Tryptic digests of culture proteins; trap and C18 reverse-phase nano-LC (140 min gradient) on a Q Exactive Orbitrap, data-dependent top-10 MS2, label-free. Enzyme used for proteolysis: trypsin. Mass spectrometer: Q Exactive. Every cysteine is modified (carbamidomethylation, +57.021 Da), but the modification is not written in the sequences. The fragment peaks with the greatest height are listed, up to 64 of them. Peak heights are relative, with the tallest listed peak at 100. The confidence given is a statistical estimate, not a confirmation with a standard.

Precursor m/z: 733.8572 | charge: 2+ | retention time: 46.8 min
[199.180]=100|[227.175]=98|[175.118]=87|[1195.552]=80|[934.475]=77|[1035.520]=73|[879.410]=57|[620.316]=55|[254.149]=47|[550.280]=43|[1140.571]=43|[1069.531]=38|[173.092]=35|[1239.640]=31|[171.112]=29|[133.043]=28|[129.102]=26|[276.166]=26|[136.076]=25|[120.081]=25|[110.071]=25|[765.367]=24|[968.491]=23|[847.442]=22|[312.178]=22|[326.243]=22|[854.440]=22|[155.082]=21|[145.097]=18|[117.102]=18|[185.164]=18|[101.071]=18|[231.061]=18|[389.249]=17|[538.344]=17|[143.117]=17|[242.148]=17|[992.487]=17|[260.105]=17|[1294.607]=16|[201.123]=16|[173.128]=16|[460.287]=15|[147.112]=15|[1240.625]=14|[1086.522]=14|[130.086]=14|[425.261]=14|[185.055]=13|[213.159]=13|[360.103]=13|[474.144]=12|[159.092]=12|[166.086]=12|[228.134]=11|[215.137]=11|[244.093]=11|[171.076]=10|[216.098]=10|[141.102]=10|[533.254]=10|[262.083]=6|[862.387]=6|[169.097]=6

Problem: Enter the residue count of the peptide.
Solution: Peptide length = 13 residues.

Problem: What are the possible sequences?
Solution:
* ATVCTSNLCALTR (prob. 99%)

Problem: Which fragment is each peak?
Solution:
  175.118 y1
  1195.552 y10
  934.475 y8
  1035.520 y9
  620.316 y5
  254.149 b3-H2O
  173.092 b2
  133.043 imm. C(cam)
  276.166 y2
  847.442 y7
  155.082 b2-H2O
  145.097 a2
  389.249 y3
  460.287 y4

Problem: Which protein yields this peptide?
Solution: Uncharacterized protein (PANT1444_LOCUS4615, A0A7S0E8Z7), residues 51 to 63.

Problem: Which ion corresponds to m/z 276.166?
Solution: The peak at m/z 276.166 is y2: the last 2 residues (TR), charge 1+.